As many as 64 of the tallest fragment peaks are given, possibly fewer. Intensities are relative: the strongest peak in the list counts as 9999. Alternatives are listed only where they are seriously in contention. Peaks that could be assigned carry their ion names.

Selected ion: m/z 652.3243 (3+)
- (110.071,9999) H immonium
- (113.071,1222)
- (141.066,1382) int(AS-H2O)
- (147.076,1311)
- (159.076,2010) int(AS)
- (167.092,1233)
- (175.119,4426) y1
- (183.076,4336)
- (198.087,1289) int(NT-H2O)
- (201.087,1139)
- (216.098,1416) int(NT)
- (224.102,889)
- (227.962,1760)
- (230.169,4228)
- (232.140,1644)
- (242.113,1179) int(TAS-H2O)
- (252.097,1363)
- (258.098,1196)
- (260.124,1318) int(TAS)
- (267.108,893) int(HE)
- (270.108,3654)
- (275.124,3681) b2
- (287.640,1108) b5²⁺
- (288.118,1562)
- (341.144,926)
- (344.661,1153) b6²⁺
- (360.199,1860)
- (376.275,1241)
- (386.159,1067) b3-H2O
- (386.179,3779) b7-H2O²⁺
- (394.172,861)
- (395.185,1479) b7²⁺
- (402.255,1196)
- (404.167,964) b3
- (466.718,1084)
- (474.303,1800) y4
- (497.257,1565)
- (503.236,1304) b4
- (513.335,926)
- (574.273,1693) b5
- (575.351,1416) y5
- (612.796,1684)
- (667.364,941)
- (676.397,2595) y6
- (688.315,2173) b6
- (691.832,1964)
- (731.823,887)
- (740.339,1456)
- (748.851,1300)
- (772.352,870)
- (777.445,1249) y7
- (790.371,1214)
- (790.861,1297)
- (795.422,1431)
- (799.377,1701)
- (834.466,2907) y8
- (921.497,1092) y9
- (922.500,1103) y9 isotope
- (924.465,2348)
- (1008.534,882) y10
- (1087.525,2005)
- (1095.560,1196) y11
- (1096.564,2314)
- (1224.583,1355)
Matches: {"HHEVANTASSSGTTTSVLR": "99%"}
Calculated mass: 1953.9504 Da
Error: +0.3 ppm
Cleavages seen: 15 of 18
Protein: Protein amalgam (Ama, P15364)
Position in protein: 275-293

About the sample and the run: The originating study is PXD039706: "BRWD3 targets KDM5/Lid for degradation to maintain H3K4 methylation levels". Biological source: Drosophila melanogaster. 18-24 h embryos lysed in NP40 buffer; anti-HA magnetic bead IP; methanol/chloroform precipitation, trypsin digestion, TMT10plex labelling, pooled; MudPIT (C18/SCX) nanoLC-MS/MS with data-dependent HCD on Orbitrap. The sample: material: embryos; time: 18-24 h after egg laying; extract: anti-HA immunoprecipitation; mixed conditions: BRWD3-HA IP and Oregon-R control IP, 3 replicates each. Proteins were proteolysed with trypsin. Instrument: Orbitrap Fusion, HCD.